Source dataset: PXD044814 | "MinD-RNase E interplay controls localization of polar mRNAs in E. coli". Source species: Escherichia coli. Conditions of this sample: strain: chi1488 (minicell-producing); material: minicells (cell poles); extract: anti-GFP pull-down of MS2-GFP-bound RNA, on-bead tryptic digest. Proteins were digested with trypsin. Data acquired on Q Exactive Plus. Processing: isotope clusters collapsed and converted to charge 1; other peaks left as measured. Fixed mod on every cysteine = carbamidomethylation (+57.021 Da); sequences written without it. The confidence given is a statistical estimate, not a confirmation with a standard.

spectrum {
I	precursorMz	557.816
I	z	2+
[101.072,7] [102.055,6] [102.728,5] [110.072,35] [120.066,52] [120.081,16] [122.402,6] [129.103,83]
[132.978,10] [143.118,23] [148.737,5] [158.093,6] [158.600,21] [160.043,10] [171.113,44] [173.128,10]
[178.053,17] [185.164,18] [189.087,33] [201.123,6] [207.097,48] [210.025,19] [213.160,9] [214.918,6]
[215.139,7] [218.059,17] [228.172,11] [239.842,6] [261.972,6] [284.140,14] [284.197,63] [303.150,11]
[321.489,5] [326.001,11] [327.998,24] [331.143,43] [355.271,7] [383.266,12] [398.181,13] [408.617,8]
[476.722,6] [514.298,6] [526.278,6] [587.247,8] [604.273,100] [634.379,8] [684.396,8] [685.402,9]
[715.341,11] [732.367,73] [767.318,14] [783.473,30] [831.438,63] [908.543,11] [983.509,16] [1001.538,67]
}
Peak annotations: 102.055 (y1-H2O); 120.066 (y1); 143.118 (a2); 171.113 (b2); 185.164 (int IV-CO); 189.087 (y2-H2O); 207.097 (y2); 213.160 (int IV); 228.172 (int VK); 284.140 (int PW); 284.197 (b3); 355.271 (a4); 383.266 (b4); 398.181 (int PWN); 526.278 (int KPWN); 587.247 (y5-NH3); 604.273 (y5); 715.341 (y6-NH3); 732.367 (y6); 831.438 (y7); 908.543 (b8); 1001.538 (y9)
First choice: LGIVKPWNST
Posterior probability: 99%
Runners-up: none
Elemental formula: C52H83N13O14; Monoisotopic mass: 1113.6182 Da; Share of listed intensity explained: 58%; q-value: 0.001; Precursor neutral mass: 1113.617 Da